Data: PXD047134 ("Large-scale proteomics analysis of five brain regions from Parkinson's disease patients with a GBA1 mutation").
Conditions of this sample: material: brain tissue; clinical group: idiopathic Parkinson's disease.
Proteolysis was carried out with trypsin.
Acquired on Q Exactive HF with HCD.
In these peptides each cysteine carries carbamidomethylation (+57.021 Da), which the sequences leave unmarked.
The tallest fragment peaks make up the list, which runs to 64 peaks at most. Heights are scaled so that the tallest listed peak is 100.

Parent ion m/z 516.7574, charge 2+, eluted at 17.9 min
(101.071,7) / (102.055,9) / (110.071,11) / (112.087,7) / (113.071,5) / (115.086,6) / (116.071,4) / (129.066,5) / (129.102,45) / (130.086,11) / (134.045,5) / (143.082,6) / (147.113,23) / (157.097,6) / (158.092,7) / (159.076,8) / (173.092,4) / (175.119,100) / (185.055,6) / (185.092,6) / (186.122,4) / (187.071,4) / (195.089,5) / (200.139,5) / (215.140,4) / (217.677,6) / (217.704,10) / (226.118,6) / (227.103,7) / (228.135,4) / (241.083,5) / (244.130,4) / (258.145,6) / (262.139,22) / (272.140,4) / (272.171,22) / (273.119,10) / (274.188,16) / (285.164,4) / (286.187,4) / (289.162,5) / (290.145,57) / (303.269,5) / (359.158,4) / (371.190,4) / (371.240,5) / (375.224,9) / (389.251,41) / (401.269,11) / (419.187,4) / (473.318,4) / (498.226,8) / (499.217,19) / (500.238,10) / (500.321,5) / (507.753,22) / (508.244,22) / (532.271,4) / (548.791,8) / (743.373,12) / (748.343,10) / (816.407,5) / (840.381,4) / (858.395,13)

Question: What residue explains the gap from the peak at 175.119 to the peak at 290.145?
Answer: With a residue mass of 115.027, aspartate (D) matches the gap of 115.026.

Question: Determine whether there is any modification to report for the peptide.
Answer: None to report.

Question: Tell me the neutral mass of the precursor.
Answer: 1031.500 Da. Working: subtract the proton mass 1.00728 from the m/z, then multiply by 2.

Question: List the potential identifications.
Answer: QRSELEDR
Estimated confidence: 95%

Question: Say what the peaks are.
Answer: 175.119 = y1+ +R | 290.145 = y2+ +D | 419.187 = y3+ +E | 532.271 = y4+ +L | 748.343 = y6+ +SE | 285.164 = b2+ +QR | 743.373 = b6+ | 858.395 = b7+ +D | 158.092 = y1-NH3+ | 272.140 = y2-H2O+ | 273.119 = y2-NH3+ | 840.381 = b7-H2O+ | 101.071 = a1+ | 507.753 = parent-H2O++ | 508.244 = parent-NH3++ | 102.055 = E immonium | 112.087 = R-NH3 immonium

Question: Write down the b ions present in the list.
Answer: b2, b6 and b7.

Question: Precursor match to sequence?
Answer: Expected m/z 516.7571; deviation +0.6 ppm.